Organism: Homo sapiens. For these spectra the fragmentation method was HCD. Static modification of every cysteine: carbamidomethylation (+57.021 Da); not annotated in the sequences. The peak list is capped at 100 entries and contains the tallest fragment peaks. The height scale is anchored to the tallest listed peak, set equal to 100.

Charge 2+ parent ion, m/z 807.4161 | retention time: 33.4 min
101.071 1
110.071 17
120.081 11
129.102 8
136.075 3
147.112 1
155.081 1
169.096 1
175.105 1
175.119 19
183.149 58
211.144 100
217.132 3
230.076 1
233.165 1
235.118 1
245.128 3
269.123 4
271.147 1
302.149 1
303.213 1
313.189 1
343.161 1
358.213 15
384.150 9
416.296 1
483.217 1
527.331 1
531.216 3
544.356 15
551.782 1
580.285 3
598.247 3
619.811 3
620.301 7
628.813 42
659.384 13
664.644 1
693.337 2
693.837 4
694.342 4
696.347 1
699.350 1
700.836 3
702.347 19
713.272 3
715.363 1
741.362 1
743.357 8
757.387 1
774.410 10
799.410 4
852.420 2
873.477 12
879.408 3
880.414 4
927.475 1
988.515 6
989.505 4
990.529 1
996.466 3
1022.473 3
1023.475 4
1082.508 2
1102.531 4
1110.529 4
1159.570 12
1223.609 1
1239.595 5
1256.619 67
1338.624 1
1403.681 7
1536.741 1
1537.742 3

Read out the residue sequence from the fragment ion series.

The precursor ion (m/z 807.4161, charge 2+) has a neutral mass of 1612.818 Da.

Starting from water plus a proton (19.018), the y series reads from the C-terminus:
y1 175.119: +156.101 = R
y2 303.213: +128.094 = K
y3 416.296: +113.083 = L/I
y4 544.356: +128.060 = Q
y5 659.384: +115.028 = D
y6 774.410: +115.026 = D
y7 873.477: +99.067 = V
y8 988.515: +115.038 = D
y10 1159.570: +171.055 = tentatively G + N, order unknown
y11 1256.619: +97.049 = P
y12 1403.681: +147.062 = F
Difference between MH+ and the last y ion: 210.14 = tentatively L/I + P, order unknown

Start at 1.007 (a proton) and follow the b series from the N-terminus:
b2 211.144: +210.137 = tentatively L/I + P, order unknown
b3 358.213: +147.069 = F
b? 741.362: +383.149 = a stretch of undetermined residues

These singly charged ions give only part of the sequence: [gap 210.137]FP[gap 171.055]DVDDQLKR. Leu and Ile weigh the same, so both are written L.

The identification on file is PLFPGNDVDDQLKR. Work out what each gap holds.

PL accounts for the 210.137 gap (calc. 210.137).
GN accounts for the 171.055 gap (calc. 171.064).
The whole peptide comes to 1612.821 Da, against 1612.818 measured.

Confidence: 0.99
Peaks accounted for:
b(2) 211.144
y(11) 1256.619
a(2) 183.149
y(11)++ 628.813
y(1) 175.119
y(12)++ 702.347
y(4) 544.356
b(3) 358.213
y(5) 659.384
y(10) 1159.570
y(7) 873.477
immonium F 120.081
y(6) 774.410
internal-PGND 384.150
y(12) 1403.681
y(11)-NH3++ 620.301
y(8) 988.515
y(11)-NH3 1239.595
internal-PGN 269.123
y(12)-NH3++ iso1 694.342
y(12)-NH3++ 693.837
internal-FP-CO 217.132
internal-PGNDVD 598.247
y(10)++ 580.285
y(11)-H2O++ 619.811
internal-FP 245.128
y(12)-H2O++ 693.337
y(9)++ 551.782
y(2) 303.213
internal-PG 155.081
y(3) 416.296
y(6)-NH3 757.387
internal-PGNDV 483.217
internal-ND 230.076
immonium Q 101.071
internal-FPG 302.149
y(4)-NH3 527.331
b(7) 741.362